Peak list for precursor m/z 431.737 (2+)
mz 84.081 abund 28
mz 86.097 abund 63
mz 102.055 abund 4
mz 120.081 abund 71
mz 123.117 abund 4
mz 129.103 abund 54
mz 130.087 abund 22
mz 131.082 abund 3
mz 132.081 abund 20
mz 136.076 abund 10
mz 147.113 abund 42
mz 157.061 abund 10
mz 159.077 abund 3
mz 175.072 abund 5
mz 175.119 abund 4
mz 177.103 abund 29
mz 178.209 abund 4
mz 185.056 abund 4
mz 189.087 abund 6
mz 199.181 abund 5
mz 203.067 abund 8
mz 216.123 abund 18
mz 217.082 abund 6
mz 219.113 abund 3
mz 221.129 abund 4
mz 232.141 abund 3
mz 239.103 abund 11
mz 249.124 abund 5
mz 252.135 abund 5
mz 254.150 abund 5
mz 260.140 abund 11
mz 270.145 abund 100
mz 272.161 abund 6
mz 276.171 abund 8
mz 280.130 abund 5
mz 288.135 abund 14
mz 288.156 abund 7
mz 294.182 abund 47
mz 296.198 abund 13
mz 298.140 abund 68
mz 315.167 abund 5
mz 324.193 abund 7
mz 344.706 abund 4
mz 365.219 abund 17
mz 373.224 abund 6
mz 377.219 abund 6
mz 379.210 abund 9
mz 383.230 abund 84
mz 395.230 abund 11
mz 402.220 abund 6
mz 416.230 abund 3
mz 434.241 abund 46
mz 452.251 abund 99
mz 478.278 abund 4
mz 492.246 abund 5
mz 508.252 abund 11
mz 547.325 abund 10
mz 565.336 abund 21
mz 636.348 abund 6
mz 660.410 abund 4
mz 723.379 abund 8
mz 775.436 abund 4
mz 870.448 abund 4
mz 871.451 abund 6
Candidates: {"(+42.01)-LNLGEFK": "high"}
Modifications: acetylation on the N-terminus; Backbone bonds with an ion: 4 of 6; Observed mass: 861.459 Da; Residues the ladder does not order: L1-N2, G4-E5
Peak assignments:
84.08 immonium K-NH3
86.10 immonium L/I
102.06 immonium E
120.08 immonium F
129.10 y1-H2O
130.09 y1-NH3
147.11 y1
252.14 b2-H2O
270.15 b2
276.17 y2-H2O
288.16 y5-H2O++
294.18 y2
365.22 b3-H2O
383.23 b3

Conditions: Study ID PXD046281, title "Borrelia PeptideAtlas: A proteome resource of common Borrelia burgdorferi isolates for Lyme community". Material from Borreliella burgdorferi was analysed. Experimental condition: run type: fraction series; strain: B31-5A4; extract: total proteome, high pH reversed-phase fractionation; fraction: fraction 1.